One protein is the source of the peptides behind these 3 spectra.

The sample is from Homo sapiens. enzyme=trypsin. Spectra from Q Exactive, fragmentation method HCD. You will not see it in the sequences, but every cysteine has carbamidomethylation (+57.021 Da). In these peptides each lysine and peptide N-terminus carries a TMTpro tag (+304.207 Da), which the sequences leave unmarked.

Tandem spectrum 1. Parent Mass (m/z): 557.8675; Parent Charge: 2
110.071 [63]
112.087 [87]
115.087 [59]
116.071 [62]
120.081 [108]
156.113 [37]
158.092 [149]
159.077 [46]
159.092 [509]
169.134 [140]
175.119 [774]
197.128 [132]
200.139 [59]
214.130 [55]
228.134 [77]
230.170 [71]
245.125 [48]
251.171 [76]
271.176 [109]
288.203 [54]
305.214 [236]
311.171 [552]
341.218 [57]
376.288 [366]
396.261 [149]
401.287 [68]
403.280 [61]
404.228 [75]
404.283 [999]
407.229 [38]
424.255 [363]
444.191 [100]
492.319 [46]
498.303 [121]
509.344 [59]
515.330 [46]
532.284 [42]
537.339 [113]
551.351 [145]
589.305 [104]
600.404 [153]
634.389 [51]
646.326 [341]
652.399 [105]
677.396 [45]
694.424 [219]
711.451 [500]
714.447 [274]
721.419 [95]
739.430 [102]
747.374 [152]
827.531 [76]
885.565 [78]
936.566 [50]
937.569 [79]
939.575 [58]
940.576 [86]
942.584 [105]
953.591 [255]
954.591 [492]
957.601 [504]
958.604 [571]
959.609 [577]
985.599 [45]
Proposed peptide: VPVNLLR
Probability: 99%
Fragment matches: immonium R-NH3 = 112.087 | y1-NH3 = 158.092 | y1 = 175.119 | y2-NH3 = 271.176 | y2 = 288.203 | tag ion = 305.214 | internal-PVN = 311.171 | internal-NLL = 341.218 | a1 = 376.288 | y3 = 401.287 | b1 = 404.283 | internal-PVNL = 424.255 | y4-NH3 = 498.303 | y4 = 515.330 | internal-PVNLL = 537.339 | b3 = 600.404 | y6-NH3 = 694.424 | y6 = 711.451 | b4 = 714.447 | b5 = 827.531
Further peaks fit a co-eluting peptide: VFTSWTGGGAAASR (3+, m/z 557.96): y4 = 404.228 | y6 = 532.284 | b2 = 551.351 | y7 = 589.305 | y8 = 646.326 | b3 = 652.399 | b4 = 739.430 | y9 = 747.374

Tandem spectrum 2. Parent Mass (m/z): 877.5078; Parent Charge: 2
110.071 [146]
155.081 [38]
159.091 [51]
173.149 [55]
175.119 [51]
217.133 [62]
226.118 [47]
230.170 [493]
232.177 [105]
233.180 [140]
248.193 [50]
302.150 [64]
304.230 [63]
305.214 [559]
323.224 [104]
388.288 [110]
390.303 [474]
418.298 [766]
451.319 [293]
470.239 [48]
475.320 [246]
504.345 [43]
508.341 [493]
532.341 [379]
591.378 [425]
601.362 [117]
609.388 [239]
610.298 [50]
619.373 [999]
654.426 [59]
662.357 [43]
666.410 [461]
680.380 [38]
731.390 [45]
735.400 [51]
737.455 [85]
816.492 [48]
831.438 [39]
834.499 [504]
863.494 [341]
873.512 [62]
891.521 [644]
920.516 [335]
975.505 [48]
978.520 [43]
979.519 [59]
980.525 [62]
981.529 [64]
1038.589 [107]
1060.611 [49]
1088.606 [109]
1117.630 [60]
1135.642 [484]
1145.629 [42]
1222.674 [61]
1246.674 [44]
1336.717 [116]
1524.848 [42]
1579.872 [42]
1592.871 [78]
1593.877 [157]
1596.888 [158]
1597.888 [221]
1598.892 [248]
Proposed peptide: LGGSPFGPAGTGK
Probability: 99%
Fragment matches: internal-GP = 155.081 | internal-GPA = 226.118 | internal-PFG = 302.150 | tag ion = 305.214 | a1 = 390.303 | b1 = 418.298 | y1 = 451.319 | internal-PFGPA = 470.239 | b2 = 475.320 | a3 = 504.345 | y2 = 508.341 | b3 = 532.341 | y3-H2O = 591.378 | b4-H2O = 601.362 | y3 = 609.388 | b4 = 619.373 | y4 = 666.410 | y6-H2O = 816.492 | y6 = 834.499 | b6 = 863.494 | y7-H2O = 873.512 | y7 = 891.521 | b7 = 920.516 | y8 = 1038.589 | a9 = 1060.611 | b9 = 1088.606 | y9-H2O = 1117.630 | y9 = 1135.642 | b10 = 1145.629 | y10 = 1222.674 | b11 = 1246.674 | y12 = 1336.717

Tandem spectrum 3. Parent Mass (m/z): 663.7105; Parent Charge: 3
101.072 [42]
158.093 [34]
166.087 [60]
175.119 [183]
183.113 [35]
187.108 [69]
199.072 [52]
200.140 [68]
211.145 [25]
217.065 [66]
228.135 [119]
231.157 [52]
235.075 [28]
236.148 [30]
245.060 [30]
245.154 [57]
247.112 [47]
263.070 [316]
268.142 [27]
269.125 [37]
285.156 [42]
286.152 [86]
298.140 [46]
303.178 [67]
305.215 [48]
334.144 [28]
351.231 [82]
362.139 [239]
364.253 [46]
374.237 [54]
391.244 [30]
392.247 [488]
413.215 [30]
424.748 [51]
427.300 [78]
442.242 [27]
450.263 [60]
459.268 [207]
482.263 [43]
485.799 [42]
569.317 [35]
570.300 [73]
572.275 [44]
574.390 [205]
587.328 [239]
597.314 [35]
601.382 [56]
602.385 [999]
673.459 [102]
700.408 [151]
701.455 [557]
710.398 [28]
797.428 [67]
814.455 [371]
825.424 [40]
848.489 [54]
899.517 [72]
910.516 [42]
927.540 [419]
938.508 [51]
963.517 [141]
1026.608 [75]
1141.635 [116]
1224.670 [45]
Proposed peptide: SPLVM[+15.9949]DVLNIQGVQR
Probability: 99%
Fragment matches: immonium Q = 101.072 | y1-NH3 = 158.093 | y1 = 175.119 | internal-LN-CO = 200.140 | internal-PL = 211.145 | internal-LN = 228.135 | internal-M[+15.9949]D-CO = 235.075 | internal-VM[+15.9949] = 247.112 | internal-M[+15.9949]D = 263.070 | internal-QGV = 285.156 | y2-NH3 = 286.152 | y2 = 303.178 | tag ion = 305.215 | internal-VM[+15.9949]D = 362.139 | a1 = 364.253 | b1 = 392.247 | internal-NIQG = 413.215 | y4-NH3 = 442.242 | y4 = 459.268 | y5-NH3 = 570.300 | internal-PLVM[+15.9949]D = 572.275 | a3 = 574.390 | y5 = 587.328 | b3 = 602.385 | a4 = 673.459 | y6 = 700.408 | b4 = 701.455 | y7-NH3 = 797.428 | y7 = 814.455 | b5 = 848.489 | b6-CH4SO = 899.517 | y8-NH3 = 910.516 | y8 = 927.540 | b6 = 963.517 | y9 = 1026.608 | y10 = 1141.635 | y11-CH4SO = 1224.670

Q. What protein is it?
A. Cytoplasmic dynein 1 heavy chain 1 (DYNC1H1, Q14204).